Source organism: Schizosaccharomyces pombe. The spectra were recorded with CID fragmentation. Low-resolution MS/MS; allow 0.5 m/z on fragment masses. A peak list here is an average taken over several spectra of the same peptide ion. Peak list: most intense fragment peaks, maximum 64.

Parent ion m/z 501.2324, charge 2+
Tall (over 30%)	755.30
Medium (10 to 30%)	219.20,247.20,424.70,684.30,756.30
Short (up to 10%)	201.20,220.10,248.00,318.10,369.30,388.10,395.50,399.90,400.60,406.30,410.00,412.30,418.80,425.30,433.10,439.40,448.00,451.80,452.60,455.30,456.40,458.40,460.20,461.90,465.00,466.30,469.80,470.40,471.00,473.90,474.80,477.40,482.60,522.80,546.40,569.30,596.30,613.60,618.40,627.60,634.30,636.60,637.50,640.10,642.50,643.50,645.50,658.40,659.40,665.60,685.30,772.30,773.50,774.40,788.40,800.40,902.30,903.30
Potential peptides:
1) VFADYGSDK [very strong, 99%]
Bonds covered: 5 of 8
Ions assigned:
406.30,y4
569.30,y5
684.30,y6
755.30,y7
902.30,y8
247.20,b2
318.10,b3
596.30,b5
388.10,y4-H2O
219.20,a2
685.30,y6 isotope
756.30,y7 isotope
903.30,y8 isotope